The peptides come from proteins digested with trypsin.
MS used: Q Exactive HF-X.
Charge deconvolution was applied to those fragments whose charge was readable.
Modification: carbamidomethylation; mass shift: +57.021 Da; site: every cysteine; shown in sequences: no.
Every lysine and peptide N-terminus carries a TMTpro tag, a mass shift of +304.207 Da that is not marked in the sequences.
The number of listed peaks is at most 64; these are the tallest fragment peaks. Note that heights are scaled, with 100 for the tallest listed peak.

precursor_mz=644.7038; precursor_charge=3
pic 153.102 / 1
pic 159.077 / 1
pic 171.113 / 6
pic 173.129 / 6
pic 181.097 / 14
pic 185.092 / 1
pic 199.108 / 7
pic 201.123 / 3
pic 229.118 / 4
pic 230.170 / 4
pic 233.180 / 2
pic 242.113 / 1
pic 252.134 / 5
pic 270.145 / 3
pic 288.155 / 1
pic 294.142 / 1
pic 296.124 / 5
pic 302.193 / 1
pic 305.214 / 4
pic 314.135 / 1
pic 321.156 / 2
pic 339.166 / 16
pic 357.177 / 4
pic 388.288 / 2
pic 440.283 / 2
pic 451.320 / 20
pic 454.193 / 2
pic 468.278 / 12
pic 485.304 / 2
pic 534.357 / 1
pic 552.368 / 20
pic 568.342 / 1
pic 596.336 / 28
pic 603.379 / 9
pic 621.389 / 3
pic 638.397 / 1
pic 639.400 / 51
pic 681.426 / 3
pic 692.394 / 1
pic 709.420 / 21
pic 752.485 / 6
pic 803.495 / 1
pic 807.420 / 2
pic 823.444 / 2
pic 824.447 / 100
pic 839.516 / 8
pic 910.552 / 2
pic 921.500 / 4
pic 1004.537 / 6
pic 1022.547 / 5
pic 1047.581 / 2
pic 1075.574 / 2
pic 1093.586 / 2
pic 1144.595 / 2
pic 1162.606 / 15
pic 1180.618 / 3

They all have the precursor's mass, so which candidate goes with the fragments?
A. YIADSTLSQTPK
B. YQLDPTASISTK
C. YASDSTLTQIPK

YQLDPTASISTK, listed as B.

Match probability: 0.99
Peak assignments:
159.08  int. AS
171.11  int. PT-CO
173.13  int. SI-CO
181.10  int. PT-H2O
199.11  int. PT
201.12  int. SI
229.12  int. LD
252.13  int. PTA-H2O
270.15  int. PTA
288.16  int. SIS
296.12  int. DPT-H2O
305.21  whole tag
314.14  int. DPT
357.18  int. QLD
440.28  a1+
451.32  y1+
468.28  b1+
534.36  y2-H2O+
552.37  y2+
568.34  a2+
596.34  b2+
621.39  y3-H2O+
639.40  y3+
681.43  a3+
692.39  b3-NH3+
709.42  b3+
752.49  y4+
807.42  b4-NH3+
824.45  b4+
839.52  y5+
910.55  y6+
921.50  b5+
1004.54  b6-H2O+
1022.55  b6+
1075.57  b7-H2O+
1093.59  b7+
1162.61  b8-H2O+
1180.62  b8+